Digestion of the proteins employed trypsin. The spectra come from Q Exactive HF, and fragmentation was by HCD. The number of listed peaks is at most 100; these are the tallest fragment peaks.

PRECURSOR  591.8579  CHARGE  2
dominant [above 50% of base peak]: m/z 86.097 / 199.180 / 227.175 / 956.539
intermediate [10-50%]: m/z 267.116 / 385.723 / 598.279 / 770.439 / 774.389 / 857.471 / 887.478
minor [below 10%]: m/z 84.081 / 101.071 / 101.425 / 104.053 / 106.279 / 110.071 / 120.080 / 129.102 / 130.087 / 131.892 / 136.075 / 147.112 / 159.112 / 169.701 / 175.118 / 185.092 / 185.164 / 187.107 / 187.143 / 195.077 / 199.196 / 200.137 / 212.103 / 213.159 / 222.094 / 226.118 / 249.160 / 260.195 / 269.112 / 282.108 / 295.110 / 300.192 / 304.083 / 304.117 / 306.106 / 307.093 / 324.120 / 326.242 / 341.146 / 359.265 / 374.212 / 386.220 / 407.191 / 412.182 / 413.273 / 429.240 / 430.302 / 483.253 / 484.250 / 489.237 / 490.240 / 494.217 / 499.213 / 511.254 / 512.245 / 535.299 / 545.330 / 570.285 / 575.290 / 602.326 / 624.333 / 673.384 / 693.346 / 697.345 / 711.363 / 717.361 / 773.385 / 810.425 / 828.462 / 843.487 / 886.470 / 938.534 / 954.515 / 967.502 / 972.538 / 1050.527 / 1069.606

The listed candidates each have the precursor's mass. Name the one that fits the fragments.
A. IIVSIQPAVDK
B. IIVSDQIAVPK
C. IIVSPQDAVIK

Pick C, IIVSPQDAVIK.

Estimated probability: 0.99
Ions assigned: 84.081 is K-NH3 immonium; 86.097 is L/I immonium; 101.071 is Q immonium; 129.102 is y1-H2O; 130.087 is y1-NH3; 147.112 is y1; 159.112 is internal-VS-CO; 185.092 is internal-SP; 185.164 is internal-IV-CO; 187.107 is internal-VS; 199.180 is a2; 213.159 is internal-IV; 226.118 is internal-PQ; 227.175 is b2; 260.195 is y2; 300.192 is internal-IVS; 326.242 is b3; 341.146 is internal-PQD; 359.265 is y3; 385.723 is y7^2+; 412.182 is internal-PQDA; 413.273 is b4; 429.240 is y8^2+; 430.302 is y4; 545.330 is y5; 624.333 is internal-PQDAVI; 673.384 is y6; 770.439 is y7; 857.471 is y8; 938.534 is y9-H2O; 956.539 is y9